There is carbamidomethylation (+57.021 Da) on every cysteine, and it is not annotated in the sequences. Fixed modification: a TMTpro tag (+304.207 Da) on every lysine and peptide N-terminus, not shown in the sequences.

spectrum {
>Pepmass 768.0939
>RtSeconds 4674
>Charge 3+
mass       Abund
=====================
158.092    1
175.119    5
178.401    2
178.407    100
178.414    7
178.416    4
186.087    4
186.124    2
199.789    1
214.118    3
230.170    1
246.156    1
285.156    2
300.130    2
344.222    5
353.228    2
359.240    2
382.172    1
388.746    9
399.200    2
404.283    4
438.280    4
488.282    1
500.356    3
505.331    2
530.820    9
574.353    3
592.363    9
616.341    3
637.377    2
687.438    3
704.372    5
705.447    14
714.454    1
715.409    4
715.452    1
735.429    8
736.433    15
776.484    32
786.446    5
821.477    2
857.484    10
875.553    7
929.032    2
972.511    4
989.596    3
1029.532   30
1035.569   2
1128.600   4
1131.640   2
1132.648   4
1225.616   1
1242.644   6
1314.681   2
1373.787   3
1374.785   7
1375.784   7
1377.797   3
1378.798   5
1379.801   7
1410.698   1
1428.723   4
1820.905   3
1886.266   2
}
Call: SLSLAVNANVGDAAVQELAR
Estimated confidence: almost certain
Mods: only the fixed ones | Calculated monoisotopic mass: 2301.2613 Da | Error: -0.6 ppm | Explained intensity: 39% | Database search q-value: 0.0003 | Source protein: F-box/LRR-repeat protein 15 (FBXL15, Q9H469) | Location: 197-216 | Species: Homo sapiens | Measured neutral mass: 2301.260 Da | Order taken from the database: S1-L2
Peaks accounted for: [(158.092, "y1-NH3"), (175.119, "y1"), (246.156, "y2"), (285.156, "internal AVN"), (300.130, "internal NAN"), (359.240, "y3"), (399.200, "internal VNAN"), (488.282, "y4"), (505.331, "b2"), (574.353, "b3-H2O"), (592.363, "b3"), (616.341, "y5"), (687.438, "b4-H2O"), (705.447, "b4"), (715.409, "y6"), (776.484, "b5"), (786.446, "y7"), (857.484, "y8"), (875.553, "b6"), (972.511, "y9"), (989.596, "b7"), (1029.532, "y10"), (1128.600, "y11"), (1225.616, "y12-NH3"), (1242.644, "y12"), (1410.698, "y14-NH3")]

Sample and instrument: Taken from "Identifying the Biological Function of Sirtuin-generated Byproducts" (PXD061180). Species sampled: Homo sapiens. Sample conditions: strain: HCT116; material: cell lysate; extract: soluble fraction after 48-58 °C heat gradient; multiplexed treatments: water control, O-acetyl-ADP-ribose, ADP-ribose, nicotinamide, NAD, AMP (1 mM each). The sample was digested using trypsin. MS2 spectra: HCD, acquired on Orbitrap Fusion Lumos.